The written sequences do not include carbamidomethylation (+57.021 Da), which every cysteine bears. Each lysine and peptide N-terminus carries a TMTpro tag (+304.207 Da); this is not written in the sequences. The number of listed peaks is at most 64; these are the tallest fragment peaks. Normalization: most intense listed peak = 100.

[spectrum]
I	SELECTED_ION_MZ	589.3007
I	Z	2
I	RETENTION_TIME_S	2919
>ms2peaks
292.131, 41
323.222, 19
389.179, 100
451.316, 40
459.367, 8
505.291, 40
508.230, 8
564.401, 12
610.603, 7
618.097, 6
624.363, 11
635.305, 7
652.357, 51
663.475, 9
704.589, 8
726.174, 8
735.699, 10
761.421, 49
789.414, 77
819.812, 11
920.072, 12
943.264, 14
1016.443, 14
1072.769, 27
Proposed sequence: AEFHPCL (high, 90%)
Mods: only the fixed ones
Elemental formula: C47[13C]7H81N11[15N]2O14S
Calculated mass: 1176.5922 Da
Precursor mass error: -4.6 ppm
Bonds covered: 4 of 6
Source protein: Rho GTPase-activating protein 21 (ARHGAP21, Q5T5U3)
Taxon: Homo sapiens
Neutral mass: 1176.587 Da
Order not shown by the fragments: A1-E2, C6-L7
Fragment matches: 292.131 [y2], 389.179 [y3], 505.291 [b2], 652.357 [b3], 789.414 [b4], 508.230 [y4-H2O], 624.363 [a3], 761.421 [a4]

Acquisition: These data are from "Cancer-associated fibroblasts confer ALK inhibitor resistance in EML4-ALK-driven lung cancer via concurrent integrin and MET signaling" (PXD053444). The sample originates from Homo sapiens. The study asks how cancer-associated fibroblasts make EML4-ALK-driven non-small cell lung cancer cells resistant to ALK kinase inhibitors. Cell-type-specific labelling with amino acid precursors (CTAP) was combined with TMTpro 16-plex expression proteomics to compare cancer cells in monoculture and in coculture with fibroblasts, treated with vehicle (DMSO) or an ALK inhibitor, with 4 replicates each. All runs here are high-pH fractions of one multiplexed pool. Enzyme: trypsin. Recorded on Q Exactive.